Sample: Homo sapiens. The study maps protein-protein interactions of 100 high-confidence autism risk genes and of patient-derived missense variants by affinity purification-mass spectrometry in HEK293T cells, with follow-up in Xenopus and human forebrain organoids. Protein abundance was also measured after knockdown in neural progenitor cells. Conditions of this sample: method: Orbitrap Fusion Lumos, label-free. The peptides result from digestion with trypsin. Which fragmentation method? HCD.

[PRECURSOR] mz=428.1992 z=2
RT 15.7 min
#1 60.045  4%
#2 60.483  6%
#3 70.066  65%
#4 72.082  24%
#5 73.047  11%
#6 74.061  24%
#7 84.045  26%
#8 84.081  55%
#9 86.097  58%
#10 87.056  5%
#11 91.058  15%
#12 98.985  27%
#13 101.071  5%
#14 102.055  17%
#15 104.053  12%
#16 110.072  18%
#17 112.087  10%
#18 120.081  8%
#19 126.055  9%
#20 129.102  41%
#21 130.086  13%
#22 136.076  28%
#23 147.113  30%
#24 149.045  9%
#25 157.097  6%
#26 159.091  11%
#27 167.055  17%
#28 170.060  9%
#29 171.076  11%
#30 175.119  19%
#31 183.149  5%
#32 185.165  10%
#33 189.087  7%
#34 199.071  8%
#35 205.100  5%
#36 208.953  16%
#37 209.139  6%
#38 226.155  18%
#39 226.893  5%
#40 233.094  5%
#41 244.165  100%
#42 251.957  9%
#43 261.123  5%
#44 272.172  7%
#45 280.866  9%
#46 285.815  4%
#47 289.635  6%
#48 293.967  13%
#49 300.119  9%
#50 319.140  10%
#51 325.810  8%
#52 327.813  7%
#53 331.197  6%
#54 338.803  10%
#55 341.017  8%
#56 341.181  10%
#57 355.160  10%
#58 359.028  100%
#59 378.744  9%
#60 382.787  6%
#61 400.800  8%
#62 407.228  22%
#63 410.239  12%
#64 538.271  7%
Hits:
#1 ESTMYPK, 98%
Chemical formula: C37H58N8O13S | Monoisotopic mass: 854.3844 Da | Error: -0.7 ppm | Explained intensity: 47% | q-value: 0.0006 | Protein match: Protein RCC2 (RCC2, Q9P258) | Protein positions: 416-422 | Species: Homo sapiens | Precursor neutral mass: 854.384 Da
Explained peaks: y2 (244.17) | P immonium (70.07) | K-NH3 immonium (84.08) | y1-H2O (129.10) | y1 (147.11) | Y immonium (136.08) | E-H2O immonium (84.05) | T immonium (74.06) | y3 (407.23) | y2-H2O (226.16) | a1 (102.06) | y1-NH3 (130.09) | M immonium (104.05) | y6-NH3^2 (355.16) | b3-H2O (300.12) | b2-H2O (199.07) | y4 (538.27) | a2 (189.09) | y4-NH3^2 (261.12) | S immonium (60.05)